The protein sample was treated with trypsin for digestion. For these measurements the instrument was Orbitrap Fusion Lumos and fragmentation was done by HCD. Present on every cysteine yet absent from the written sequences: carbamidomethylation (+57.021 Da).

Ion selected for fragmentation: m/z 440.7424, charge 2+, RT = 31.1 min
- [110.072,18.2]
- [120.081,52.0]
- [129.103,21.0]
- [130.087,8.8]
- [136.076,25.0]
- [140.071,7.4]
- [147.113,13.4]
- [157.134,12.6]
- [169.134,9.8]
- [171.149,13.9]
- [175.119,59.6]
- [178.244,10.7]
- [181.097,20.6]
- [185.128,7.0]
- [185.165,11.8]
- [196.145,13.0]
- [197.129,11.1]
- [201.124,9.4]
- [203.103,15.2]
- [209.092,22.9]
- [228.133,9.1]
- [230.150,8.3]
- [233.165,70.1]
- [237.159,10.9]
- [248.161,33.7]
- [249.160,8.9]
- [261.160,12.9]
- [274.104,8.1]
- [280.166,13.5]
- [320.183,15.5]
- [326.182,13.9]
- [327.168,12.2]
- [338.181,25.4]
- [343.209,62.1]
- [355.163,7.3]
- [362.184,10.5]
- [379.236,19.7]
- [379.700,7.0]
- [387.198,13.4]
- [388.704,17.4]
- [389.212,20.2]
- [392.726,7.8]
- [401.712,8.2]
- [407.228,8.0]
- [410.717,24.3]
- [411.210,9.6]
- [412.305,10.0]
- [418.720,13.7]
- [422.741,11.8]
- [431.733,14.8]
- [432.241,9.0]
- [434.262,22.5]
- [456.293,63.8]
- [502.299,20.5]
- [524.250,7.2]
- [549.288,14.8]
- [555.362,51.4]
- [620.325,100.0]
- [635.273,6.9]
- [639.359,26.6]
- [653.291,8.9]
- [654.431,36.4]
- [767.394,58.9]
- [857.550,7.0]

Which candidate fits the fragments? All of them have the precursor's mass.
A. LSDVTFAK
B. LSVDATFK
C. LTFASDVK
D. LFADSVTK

D
Tally of matched b and y ions: 3 for A, 3 for B, 2 for C and 7 for D.

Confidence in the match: very strong
Fragment matches: {"F immonium": 120.08, "y1-H2O": 129.10, "y1-NH3": 130.09, "y1": 147.11, "y2-H2O": 230.15, "a2": 233.17, "y2": 248.16, "b2": 261.16, "internal ADS": 274.10, "precursor-H2O++": 431.73, "y4": 434.26, "y5": 549.29, "y6": 620.33, "y7": 767.39}
Probably co-isolated: EPVVLPAR (2+, m/z 440.77): y1 175.12, y3 343.21, y4 456.29, y5 555.36, y6 654.43